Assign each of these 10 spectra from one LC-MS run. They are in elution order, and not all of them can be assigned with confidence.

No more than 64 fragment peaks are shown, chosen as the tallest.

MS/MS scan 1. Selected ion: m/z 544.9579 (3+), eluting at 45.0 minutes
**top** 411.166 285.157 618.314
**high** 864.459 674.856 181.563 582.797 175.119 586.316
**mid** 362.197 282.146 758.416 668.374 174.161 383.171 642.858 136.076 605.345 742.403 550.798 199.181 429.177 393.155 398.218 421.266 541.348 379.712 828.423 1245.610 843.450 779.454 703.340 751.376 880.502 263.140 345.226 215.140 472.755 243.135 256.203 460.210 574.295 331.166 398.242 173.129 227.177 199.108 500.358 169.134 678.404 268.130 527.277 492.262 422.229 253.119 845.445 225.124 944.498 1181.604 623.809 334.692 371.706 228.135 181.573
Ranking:
#1 NK[+42.0106]IAGYTTHLM[+15.9949]K[+42.0106]R: 0.90
Modified residues: acetylation on K2, oxidation on M11 and acetylation on K12; Chemical formula: C71H117N21O21S; Precursor neutral mass: 1631.852 Da; Residues whose order the peaks leave open: N1-K2, G5-Y6
Identified fragments:
y1 175.119
y2 345.226
y3 492.262
y4 605.345
y5 742.403
y5^2+ 371.706
y6 843.450
y6^2+ 422.229
y7 944.498
y7^2+ 472.755
y9^2+ 582.797
y10^2+ 618.314
y11^2+ 674.856
b2 285.157
b3 398.242
y4-CH4SO 541.348
y5-CH4SO 678.404
y6-CH4SO 779.454
y7-CH4SO 880.502
y9-CH4SO^2+ 550.798
y10-CH4SO^2+ 586.316
y11-CH4SO^2+ 642.858
b2-NH3 268.130
Imm-Y 136.076

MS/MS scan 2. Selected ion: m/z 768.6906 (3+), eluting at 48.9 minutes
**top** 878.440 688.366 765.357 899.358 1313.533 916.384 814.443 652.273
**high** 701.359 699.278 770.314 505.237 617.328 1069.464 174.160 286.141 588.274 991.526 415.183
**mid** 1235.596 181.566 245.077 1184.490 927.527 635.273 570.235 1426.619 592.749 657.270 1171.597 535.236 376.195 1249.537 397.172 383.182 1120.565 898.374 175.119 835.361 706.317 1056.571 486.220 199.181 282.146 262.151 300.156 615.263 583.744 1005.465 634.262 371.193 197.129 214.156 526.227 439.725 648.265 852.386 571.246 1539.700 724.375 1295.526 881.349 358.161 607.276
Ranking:
#1 HDMKEAEK[+100.0160]DEILLM[+15.9949]ENSR: 0.80
#2 HDMK[+100.0160]EAEKDEILLM[+15.9949]ENSR: 0.05
#3 something else: 0.15
These differ only in where the modification sits.
Precursor neutral mass: 2303.050 Da
Identified fragments (first sequence):
y1 175.119
y2 262.151
y3 376.195
y4 505.237
y5 652.273
y6 765.357
y6^2+ 383.182
y7 878.440
y7^2+ 439.725
y8 991.526
y9 1120.565
y10 1235.596
b8 1069.464
b8^2+ 535.236
b9 1184.490
b9^2+ 592.749
b10 1313.533
b10^2+ 657.270
b11 1426.619
b12 1539.700
y5-CH4SO 588.274
y5-H2O 634.262
y6-CH4SO 701.359
y7-CH4SO 814.443
y8-CH4SO 927.527
y9-CH4SO 1056.571
y10-CH4SO 1171.597
b8-H2O^2+ 526.227
b9-H2O^2+ 583.744
b10-H2O 1295.526
b10-H2O^2+ 648.265
int(DE) 245.077
int(EK[+100.0160]) 358.161

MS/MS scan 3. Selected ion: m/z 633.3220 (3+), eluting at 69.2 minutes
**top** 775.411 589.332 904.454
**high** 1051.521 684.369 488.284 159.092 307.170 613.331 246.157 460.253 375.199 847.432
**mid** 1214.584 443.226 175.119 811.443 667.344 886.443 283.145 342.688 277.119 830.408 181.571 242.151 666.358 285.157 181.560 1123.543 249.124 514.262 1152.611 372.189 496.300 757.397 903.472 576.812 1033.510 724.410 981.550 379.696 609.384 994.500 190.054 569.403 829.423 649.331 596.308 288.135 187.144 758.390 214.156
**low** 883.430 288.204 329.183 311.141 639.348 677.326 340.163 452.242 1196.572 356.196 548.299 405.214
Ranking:
#1 K[+42.0106]ASNK[+42.0106]AYFEWTIEAR: 0.50
#2 [+42.0106]-KASNK[+42.0106]AYFEWTIEAR: 0.25
#3 something else: 0.25
These differ only in where the modification sits.
Precursor neutral mass: 1896.944 Da
Identified fragments (first sequence):
y1 175.119
y2 246.157
y3 375.199
y4 488.284
y5 589.332
y6 775.411
y7 904.454
y8 1051.521
y9 1214.584
b2 242.151
b3 329.183
b4 443.226
b5 613.331
b5^2+ 307.170
b6 684.369
b6^2+ 342.688
b7 847.432
b8 994.500
b9 1123.543
y6-H2O 757.397
y6-NH3 758.390
y6-NH3^2+ 379.696
y7-H2O 886.443
y8-H2O 1033.510
y9-H2O 1196.572
b5-NH3 596.308
b6-H2O 666.358
b6-NH3 667.344
b7-H2O 829.423
b7-NH3 830.408
a2 214.156
int(FE-CO) 249.124
int(FE) 277.119
int(YF-CO) 283.145
int(NK[+42.0106]) 285.157
int(WT) 288.135
int(YF) 311.141
int(NK[+42.0106]A) 356.196
int(SNK[+42.0106]) 372.189
int(K[+42.0106]AY) 405.214
Imm-W 159.092

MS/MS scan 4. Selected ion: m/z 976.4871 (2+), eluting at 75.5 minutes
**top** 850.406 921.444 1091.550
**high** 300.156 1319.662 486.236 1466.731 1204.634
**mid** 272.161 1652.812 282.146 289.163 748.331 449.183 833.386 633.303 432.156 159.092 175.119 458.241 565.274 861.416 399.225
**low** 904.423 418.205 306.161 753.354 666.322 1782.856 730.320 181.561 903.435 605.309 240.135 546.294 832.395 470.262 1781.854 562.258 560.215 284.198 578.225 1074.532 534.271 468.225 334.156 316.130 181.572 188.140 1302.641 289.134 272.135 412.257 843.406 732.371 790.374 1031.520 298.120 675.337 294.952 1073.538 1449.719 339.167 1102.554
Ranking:
#1 K[+42.0106]EWFDIK[+42.0106]APSTFENR: 0.90
Modified residues: acetylation on K1 and acetylation on K7; Chemical formula: C90H130N22O27; Precursor neutral mass: 1950.960 Da; Residues whose order the peaks leave open: none
Identified fragments:
y1 175.119
y2 289.163
y3 418.205
y4 565.274
y5 666.322
y6 753.354
y7 850.406
y8 921.444
y9 1091.550
y10 1204.634
y11 1319.662
y12 1466.731
y13 1652.812
y14 1781.854
b2 300.156
b3 486.236
b4 633.303
b5 748.331
b6 861.416
b7 1031.520
b8 1102.554
y2-NH3 272.135
y7-NH3 833.386
y8-H2O 903.435
y8-NH3 904.423
y9-H2O 1073.538
y9-NH3 1074.532
y11-NH3 1302.641
b2-H2O 282.146
b3-H2O 468.225
b5-H2O 730.320
b6-H2O 843.406
a2 272.161
a3 458.241
a4 605.309
int(IK[+42.0106]) 284.198
int(EW-H2O) 298.120
int(WF-CO) 306.161
int(EW) 316.130
int(WF) 334.156
int(DIK[+42.0106]) 399.225
int(WFD) 449.183
int(DIK[+42.0106]A) 470.262
int(FDIK[+42.0106]) 546.294
int(EWFD) 578.225
Imm-W 159.092
y14 isotope 1782.856

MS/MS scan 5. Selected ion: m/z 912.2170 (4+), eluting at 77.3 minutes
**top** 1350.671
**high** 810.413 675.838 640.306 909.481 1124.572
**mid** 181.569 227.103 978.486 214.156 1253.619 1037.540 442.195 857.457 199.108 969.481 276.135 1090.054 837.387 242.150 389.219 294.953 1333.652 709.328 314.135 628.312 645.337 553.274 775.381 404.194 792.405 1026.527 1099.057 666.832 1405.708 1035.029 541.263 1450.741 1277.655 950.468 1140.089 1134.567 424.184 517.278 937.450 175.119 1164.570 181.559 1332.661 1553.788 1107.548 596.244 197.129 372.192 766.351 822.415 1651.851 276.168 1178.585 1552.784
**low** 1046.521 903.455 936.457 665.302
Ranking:
#1 QIFQQFGK[+42.0106]DLLATHGNDIQVPESQVK[+42.0106]SNYTR: 0.70
#2 something else: 0.30
Precursor neutral mass: 3644.839 Da
Identified fragments:
y1 175.119
y2 276.168
y4 553.274
y5 640.306
y6 810.413
y7 909.481
y8 1037.540
y9 1124.572
y10 1253.619
y11 1350.671
y11^2+ 675.838
y15^2+ 903.455
b2 242.150
b3 389.219
b4 517.278
b5 645.337
b6 792.405
b9 1134.567
b17^2+ 978.486
b18^2+ 1035.029
b19^2+ 1099.057
y9-NH3 1107.548
y11-H2O 1332.661
y11-NH3 1333.652
y11-H2O^2+ 666.832
b3-NH3 372.192
b5-NH3 628.312
b6-NH3 775.381
b14-H2O 1651.851
b17-H2O^2+ 969.481
b19-H2O^2+ 1090.054
b20-NH3^2+ 1140.089
a2 214.156
int(VP) 197.129
int(PE-CO) 199.108
int(PE) 227.103
int(FQ) 276.135
int(PES) 314.135
int(FQQ) 404.194
int(PESQ) 442.195
int(PESQV) 541.263

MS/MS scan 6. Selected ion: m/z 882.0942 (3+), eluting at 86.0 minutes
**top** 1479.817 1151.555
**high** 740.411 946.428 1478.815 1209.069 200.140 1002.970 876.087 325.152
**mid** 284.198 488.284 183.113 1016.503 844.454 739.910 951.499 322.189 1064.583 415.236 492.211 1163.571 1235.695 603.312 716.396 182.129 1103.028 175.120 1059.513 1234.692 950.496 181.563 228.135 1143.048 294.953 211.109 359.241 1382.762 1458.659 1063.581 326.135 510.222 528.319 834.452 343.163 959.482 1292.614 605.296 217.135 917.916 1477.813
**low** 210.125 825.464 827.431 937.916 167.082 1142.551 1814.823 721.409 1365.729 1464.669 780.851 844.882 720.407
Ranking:
#1 QVDPSLLGFQGSTEFGDQLDEALR, carrying a sodium ion in place of a proton (+21.982 Da) at an undetermined site: 0.90
Precursor neutral mass: 2643.261 Da
Identified fragments:
y1 175.120
y3 359.241
y4 488.284
y5 603.312
y6 716.396
y7 844.454
y8 959.482
y9 1016.503
y10 1163.571
y16^2+ 917.916
y17^2+ 946.428
y18^2+ 1002.970
y19^2+ 1059.513
y20^2+ 1103.028
y21^2+ 1151.555
y22^2+ 1209.069
b2 228.135
b3 343.163
y7-NH3 827.431
y17-NH3^2+ 937.916
y21-H2O^2+ 1142.551
y21-NH3^2+ 1143.048
b2-H2O 210.125
b2-NH3 211.109
b3-H2O 325.152
b3-NH3 326.135
b5-NH3 510.222
b14-NH3 1464.669
a2 200.140
p-H2O^3+ 876.087
int(LLG) 284.198

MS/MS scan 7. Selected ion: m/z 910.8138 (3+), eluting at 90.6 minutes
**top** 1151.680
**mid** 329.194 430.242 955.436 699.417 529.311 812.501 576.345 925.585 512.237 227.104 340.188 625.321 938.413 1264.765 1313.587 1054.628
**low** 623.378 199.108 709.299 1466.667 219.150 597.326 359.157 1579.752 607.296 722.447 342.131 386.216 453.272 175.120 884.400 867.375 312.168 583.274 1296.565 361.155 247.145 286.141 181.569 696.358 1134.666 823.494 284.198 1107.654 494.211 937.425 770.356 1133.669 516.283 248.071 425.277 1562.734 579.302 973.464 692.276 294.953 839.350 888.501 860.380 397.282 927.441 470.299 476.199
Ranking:
#1 FVSC[+57.0215]IYNAPEDK[+42.0106]LPELLK[+42.0106]VTPGR: 0.90
Modified residues: carbamidomethylation on C4, acetylation on K12 and acetylation on K18; Chemical formula: C124H196N30O37S; Precursor neutral mass: 2729.420 Da; Residues whose order the peaks leave open: F1-V2, S3-C4, P9-D11, P21-G22
Identified fragments:
y1 175.120
y3 329.194
y4 430.242
y5 529.311
y6 699.417
y7 812.501
y8 925.585
y9 1054.628
y10 1151.680
y10^2+ 576.345
y11 1264.765
y15^2+ 888.501
b2 247.145
b4 494.211
b5 607.296
b6 770.356
b7 884.400
b8 955.436
b11 1296.565
b12 1466.667
b13 1579.752
y3-NH3 312.168
y10-H2O 1133.669
b4-H2O 476.199
b7-NH3 867.375
b8-H2O 937.425
b8-NH3 938.413
b13-NH3 1562.734
a2 219.150
a5 579.302
a8 927.441
int(TP) 199.108
int(PE) 227.104
int(SC[+57.0215]) 248.071
int(K[+42.0106]L) 284.198
int(DK[+42.0106]) 286.141
int(LPE) 340.188
int(PED) 342.131
int(SC[+57.0215]I) 361.155
int(LLK[+42.0106]) 397.282
int(LPEL) 453.272
int(PEDK[+42.0106]) 512.237
int(PELLK[+42.0106]) 623.378
int(PEDK[+42.0106]L) 625.321
int(PELLK[+42.0106]V) 722.447
y10-H2O isotope 1134.666

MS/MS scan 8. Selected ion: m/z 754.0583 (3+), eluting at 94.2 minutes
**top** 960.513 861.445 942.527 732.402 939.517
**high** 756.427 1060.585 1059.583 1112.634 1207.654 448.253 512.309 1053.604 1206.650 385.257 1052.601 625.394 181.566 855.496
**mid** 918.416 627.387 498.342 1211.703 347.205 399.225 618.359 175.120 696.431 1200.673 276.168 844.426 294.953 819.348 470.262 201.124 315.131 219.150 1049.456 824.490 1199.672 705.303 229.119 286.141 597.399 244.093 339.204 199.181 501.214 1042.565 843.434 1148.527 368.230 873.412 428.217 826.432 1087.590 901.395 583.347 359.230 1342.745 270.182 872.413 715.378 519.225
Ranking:
#1 SC[+57.0215]TK[+42.0106]WNVMVK[+42.0106]SVEELPLR: 0.90
Modified residues: carbamidomethylation on C2, acetylation on K4 and acetylation on K10; Chemical formula: C99H162N26O30S2; Precursor neutral mass: 2259.153 Da; Residues whose order the peaks leave open: S1-K4, P16-L17
Identified fragments:
y1 175.120
y3 385.257
y4 498.342
y5 627.387
y6 756.427
y7 855.496
y8 942.527
y9 1112.634
y10 1211.703
y11 1342.745
b4 519.225
b5 705.303
b6 819.348
b7 918.416
b8 1049.456
b9 1148.527
y3-NH3 368.230
b4-H2O 501.214
b7-NH3 901.395

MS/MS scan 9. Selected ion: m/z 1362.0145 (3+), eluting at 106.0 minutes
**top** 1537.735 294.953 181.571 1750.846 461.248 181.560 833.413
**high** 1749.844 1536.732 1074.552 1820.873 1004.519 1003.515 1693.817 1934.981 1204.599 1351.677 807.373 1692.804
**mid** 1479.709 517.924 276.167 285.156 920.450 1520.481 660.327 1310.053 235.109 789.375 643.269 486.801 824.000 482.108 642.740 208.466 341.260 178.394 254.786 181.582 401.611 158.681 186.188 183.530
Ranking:
#1 DFIK[+42.0106]NM[+15.9949]ITGTSQADC[+57.0215]AILIIAGGVGEFEAGISK[+42.0106]DGQTR: 0.40
#2 something else: 0.60
Precursor neutral mass: 4083.022 Da
Identified fragments:
y2 276.167
y4 461.248
y7 833.413
y9 1003.515
y10 1074.552
y13 1479.709
y14 1536.732
y17 1749.844
y18 1820.873
b6 807.373
b7 920.450
a2 235.109
int(AGGV) 285.156
y9 isotope 1004.519
y17 isotope 1750.846

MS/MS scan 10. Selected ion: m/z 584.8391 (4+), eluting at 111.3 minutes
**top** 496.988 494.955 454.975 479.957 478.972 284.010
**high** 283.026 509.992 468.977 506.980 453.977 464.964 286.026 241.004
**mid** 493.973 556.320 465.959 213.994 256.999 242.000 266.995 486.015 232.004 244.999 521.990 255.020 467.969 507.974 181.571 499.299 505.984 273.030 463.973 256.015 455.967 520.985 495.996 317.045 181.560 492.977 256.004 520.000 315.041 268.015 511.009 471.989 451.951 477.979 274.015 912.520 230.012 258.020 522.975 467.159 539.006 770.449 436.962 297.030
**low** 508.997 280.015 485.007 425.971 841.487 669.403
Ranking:
#1 ASLLK[+42.0106]GVETLAEAVAATLGPK[+42.0106]GR: 0.30
#2 something else: 0.70
Precursor neutral mass: 2335.327 Da
Identified fragments:
y4 499.299
y5 556.320
y6 669.403
y7 770.449
y8 841.487
y9 912.520

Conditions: The sample was obtained from Saccharomyces cerevisiae. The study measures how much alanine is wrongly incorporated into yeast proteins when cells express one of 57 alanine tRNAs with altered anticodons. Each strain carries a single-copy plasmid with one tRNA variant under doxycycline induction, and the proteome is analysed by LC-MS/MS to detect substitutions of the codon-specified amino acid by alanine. Cleaved with trypsin. Fragment spectra were generated by HCD and measured on Orbitrap Eclipse.